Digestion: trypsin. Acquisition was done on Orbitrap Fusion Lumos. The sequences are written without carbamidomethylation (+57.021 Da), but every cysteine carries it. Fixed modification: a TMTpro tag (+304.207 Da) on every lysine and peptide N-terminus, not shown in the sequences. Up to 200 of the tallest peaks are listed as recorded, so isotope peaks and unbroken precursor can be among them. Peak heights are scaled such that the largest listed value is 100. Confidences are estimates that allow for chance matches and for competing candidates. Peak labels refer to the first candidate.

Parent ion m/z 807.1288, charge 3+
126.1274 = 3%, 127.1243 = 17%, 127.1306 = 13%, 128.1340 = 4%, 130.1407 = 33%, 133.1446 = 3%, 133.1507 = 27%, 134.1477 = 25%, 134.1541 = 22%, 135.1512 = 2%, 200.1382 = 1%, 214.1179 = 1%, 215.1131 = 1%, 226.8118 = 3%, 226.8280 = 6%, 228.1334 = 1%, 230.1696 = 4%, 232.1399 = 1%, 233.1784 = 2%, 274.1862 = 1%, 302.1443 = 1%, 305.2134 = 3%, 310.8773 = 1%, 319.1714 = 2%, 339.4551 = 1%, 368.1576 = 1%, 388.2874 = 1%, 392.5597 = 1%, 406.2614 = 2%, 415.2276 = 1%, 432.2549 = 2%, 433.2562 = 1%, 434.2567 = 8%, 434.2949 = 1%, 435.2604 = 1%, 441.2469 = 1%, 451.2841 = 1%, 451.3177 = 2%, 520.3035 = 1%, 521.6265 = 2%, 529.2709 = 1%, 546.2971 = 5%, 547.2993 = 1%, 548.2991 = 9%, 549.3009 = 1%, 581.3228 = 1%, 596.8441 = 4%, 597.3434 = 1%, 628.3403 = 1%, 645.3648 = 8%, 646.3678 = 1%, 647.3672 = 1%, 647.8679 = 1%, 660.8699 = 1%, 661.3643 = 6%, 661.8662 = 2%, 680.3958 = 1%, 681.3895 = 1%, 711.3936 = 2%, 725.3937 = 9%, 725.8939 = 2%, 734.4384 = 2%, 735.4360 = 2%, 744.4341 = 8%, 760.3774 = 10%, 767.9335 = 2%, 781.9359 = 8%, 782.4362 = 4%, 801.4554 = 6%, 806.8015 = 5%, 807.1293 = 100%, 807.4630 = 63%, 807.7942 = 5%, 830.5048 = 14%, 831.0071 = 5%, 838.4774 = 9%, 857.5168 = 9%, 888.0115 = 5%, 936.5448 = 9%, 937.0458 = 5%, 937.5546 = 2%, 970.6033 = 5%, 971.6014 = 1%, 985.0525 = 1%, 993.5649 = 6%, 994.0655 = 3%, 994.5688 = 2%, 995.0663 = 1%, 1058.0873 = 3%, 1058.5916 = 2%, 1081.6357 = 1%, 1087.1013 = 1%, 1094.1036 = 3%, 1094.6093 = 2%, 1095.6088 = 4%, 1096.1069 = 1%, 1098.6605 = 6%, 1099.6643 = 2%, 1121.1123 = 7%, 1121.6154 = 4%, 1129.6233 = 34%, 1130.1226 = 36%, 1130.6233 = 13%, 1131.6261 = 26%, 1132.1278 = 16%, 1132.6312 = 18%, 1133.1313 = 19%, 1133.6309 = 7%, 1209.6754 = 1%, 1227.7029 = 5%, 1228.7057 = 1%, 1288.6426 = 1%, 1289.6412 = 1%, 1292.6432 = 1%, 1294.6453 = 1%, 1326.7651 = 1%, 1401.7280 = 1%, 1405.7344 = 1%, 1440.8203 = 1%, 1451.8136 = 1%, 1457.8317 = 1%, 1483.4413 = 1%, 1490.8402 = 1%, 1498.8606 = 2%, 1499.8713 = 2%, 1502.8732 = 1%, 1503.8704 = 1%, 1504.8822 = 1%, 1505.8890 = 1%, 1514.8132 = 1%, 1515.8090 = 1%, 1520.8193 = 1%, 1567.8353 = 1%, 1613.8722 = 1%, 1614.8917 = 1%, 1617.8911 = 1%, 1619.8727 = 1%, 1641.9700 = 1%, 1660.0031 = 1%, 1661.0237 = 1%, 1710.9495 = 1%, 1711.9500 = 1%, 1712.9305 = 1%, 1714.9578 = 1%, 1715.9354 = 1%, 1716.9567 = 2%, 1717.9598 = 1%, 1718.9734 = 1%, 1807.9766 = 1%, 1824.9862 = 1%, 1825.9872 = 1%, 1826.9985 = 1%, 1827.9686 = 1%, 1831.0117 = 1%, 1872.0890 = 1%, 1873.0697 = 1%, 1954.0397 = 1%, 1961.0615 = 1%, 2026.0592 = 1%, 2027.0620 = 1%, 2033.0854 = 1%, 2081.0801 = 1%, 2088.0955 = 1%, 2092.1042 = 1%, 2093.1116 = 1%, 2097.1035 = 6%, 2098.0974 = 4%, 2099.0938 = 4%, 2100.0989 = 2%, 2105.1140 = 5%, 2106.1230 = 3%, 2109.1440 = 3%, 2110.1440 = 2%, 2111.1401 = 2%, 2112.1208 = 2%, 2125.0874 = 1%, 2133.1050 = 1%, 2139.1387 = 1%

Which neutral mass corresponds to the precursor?
2418.365 Da, calculated as (m/z − 1.00728) × 3.

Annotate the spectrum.
232.1399 y2 +GR, 319.1714 y3 +S, 432.2549 y4 +L, 546.2971 y5 +N, 645.3648 y6 +V, 744.4341 y7 +V, 857.5168 y8 +L, 970.6033 y9 +L, 1098.6605 y10 +Q, 1227.7029 y11 +E, 1660.0031 y12 +K, 830.5048 y12^2, 1872.0890 y14 +PD, 936.5448 y14^2, 993.5649 y15^2 +N, 434.2567 b1 +E, 548.2991 b2 +N, 760.3774 b4 +PD, 596.8441 b5^2 +K, 661.3643 b6^2 +E, 725.3937 b7^2 +Q, 781.9359 b8^2 +L, 838.4774 b9^2 +L, 888.0115 b10^2 +V, 215.1131 y2-17, 302.1443 y3-17, 415.2276 y4-17, 529.2709 y5-17, 628.3403 y6-17, 1081.6357 y10-17, 985.0525 y15-17^2, 406.2614 a1, 520.3035 a2, 801.4554 prec-17^3, 807.1293 prec^3, 200.1382 internal-NL-28, 214.1179 internal-VN, 228.1334 internal-NL, 305.2134 cleaved tag, 126.1274 reporter ion, 127.1243 reporter ion, 127.1306 reporter ion, 128.1340 reporter ion, 130.1407 reporter ion, 133.1446 reporter ion, 133.1507 reporter ion, 134.1477 reporter ion, 134.1541 reporter ion, 135.1512 reporter ion, 433.2562 y4 iso1, 435.2604 b1 iso1, 547.2993 y5 iso1, 549.3009 b2 iso1, 597.3434 b5^2 iso1, 646.3678 y6 iso1, 647.3672 y6 iso2, 661.8662 b6^2 iso1, 725.8939 b7^2 iso1, 782.4362 b8^2 iso1, 807.4630 prec^3 iso1, 807.7942 prec^3 iso2, 831.0071 y12^2 iso1, 937.0458 y14^2 iso1, 937.5546 y14^2 iso2, 971.6014 y9 iso1, 994.0655 y15^2 iso1, 994.5688 y15^2 iso2, 995.0663 y15^2 iso3, 1099.6643 y10 iso1, 1228.7057 y11 iso1

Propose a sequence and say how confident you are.
ENPDKEQLLVVNLSGR (confident)

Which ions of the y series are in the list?
y2, y3, y4, y5, y6, y7, y8, y9, y10, y11, y12, y14 and y15.

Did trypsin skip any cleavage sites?
1 missed, following K5.